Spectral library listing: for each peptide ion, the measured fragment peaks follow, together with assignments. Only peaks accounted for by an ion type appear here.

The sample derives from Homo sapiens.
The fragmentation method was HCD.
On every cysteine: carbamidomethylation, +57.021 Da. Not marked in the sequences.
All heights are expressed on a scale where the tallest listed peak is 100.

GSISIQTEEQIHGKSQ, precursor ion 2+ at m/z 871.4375
110.071 18 H immonium
145.060 6 b2
147.076 9 y1
173.128 23 internal SI-CO
183.112 8 internal SI-H2O
186.123 15 internal GK
201.123 29 internal SI
216.097 8 y2-H2O
217.081 8 y2-NH3
234.108 26 y2
240.134 42 b3-H2O
242.148 8 internal IQ
258.144 19 b3
273.154 8 internal GKS
323.182 16 internal HGK
327.165 100 b4-H2O
329.180 9 internal SIQ
345.176 53 b4
362.203 13 y3
419.224 58 y4
430.264 10 a5
440.250 24 b5-H2O
455.224 7 y8-NH3 2+
458.259 7 b5
538.268 7 y5-H2O
556.282 89 y5
633.805 10 y11-H2O 2+
634.299 20 y11-NH3 2+
642.813 17 y11 2+
669.367 19 y6
699.352 6 y12 2+
734.357 9 y13-NH3 2+
742.869 25 y13 2+
780.394 10 y7-NH3
797.427 11 y7
798.402 9 b15 2+
862.430 9 precursor-H2O 2+
926.468 24 y8
1037.492 6 y9-H2O
1055.507 28 y9
1138.541 8 y10-H2O
1156.559 62 y10
1266.615 18 y11-H2O
1267.593 46 y11-NH3
1284.613 44 y11
1323.655 12 b12
1397.705 16 y12
1484.741 18 y13
Conf.: 99%

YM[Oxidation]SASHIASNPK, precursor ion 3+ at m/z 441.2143
110.072 10 H immonium
129.102 4 y1-H2O
136.076 100 Y immonium
226.155 5 y2-H2O
244.167 34 y2
347.137 6 b6 2+
383.714 10 y7 2+
427.233 12 y8 2+
445.242 8 y4
506.268 32 y10 2+
516.282 43 y5
571.276 8 y11-NH3 2+
579.787 24 y11 2+
629.365 25 y6
Conf.: 99%

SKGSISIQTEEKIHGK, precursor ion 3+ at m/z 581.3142
110.073 8 H immonium
129.104 100 y1-H2O
198.125 5 b2-H2O
204.136 27 y2
216.136 26 b2
341.197 54 y3
345.180 6 internal GSIS
442.746 5 b9-H2O 2+
454.279 15 y4
473.280 5 b5
542.296 10 b6-H2O
560.310 37 b6
575.311 8 precursor-H2O 3+
575.641 18 precursor-NH3 3+
655.382 10 b7-H2O
673.391 22 b7
755.394 8 y14-NH3 2+
763.905 32 y14 2+
801.455 10 b8
Conf.: 90%